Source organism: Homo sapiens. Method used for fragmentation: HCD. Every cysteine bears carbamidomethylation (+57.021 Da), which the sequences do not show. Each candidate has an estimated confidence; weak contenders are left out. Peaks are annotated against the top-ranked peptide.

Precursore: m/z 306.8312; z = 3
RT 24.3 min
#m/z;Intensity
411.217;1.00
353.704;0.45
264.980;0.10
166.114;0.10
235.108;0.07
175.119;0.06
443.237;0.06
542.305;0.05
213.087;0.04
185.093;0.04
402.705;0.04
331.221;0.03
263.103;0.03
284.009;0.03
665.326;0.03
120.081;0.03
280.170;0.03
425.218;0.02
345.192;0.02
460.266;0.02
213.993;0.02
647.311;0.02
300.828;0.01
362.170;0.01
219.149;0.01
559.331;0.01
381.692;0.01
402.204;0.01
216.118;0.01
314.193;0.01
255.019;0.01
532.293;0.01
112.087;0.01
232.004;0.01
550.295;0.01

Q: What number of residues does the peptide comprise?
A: It has 7 residues.

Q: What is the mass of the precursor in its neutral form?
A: First m/z − 1.00728, then × 3: 917.472 Da.

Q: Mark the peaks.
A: 112.087 -> imm(R-NH3), 120.081 -> imm(F), 166.114 -> y2++, 175.119 -> y1, 185.093 -> a2, 213.087 -> b2, 235.108 -> internal DF-CO, 263.103 -> internal DF, 280.170 -> y4++, 300.828 -> precursor-H2O+++, 314.193 -> y2-NH3, 331.221 -> y2, 345.192 -> y5-NH3++, 353.704 -> y5++, 362.170 -> internal DFV, 402.705 -> y6-NH3++, 411.217 -> y6++, 443.237 -> y3-NH3, 460.266 -> y3, 532.293 -> internal FVER, 542.305 -> y4-NH3, 559.331 -> y4

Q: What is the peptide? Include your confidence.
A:
* PDFVERR (0.99)